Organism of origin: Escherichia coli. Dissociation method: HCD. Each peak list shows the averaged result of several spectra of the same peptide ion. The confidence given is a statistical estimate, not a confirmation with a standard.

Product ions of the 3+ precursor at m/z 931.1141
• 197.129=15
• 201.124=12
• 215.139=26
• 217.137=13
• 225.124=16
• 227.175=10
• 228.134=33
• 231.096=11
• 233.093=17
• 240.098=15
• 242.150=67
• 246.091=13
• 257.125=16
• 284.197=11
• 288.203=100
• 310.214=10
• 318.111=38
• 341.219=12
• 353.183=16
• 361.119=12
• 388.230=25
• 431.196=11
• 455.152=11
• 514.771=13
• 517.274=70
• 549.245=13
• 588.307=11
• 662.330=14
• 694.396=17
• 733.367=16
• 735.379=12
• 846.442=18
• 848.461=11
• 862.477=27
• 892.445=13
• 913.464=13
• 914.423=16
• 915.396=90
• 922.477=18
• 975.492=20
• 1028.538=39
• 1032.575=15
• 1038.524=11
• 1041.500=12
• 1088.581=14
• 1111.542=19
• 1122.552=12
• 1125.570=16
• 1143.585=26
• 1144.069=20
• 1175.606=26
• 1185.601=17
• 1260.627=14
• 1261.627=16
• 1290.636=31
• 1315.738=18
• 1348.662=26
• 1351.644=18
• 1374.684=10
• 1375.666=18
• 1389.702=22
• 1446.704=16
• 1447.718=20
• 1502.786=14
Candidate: ADMLQQEC(cam)EALLVDFPEQEKELR
Assignment confidence: 0.90
PTMs: carbamidomethylation on C8; Bond coverage: 8 of 22; Species: Escherichia coli
Assigned peaks:
y(2)	288.20
y(8)	1028.54
y(8)++	514.77
y(9)	1175.61
y(9)++	588.31
y(10)	1290.64
y(11)	1389.70
y(12)	1502.79
b(3)	318.11
b(4)	431.20
y(22)-H2O++	1351.64
internal C(cam)EA	361.12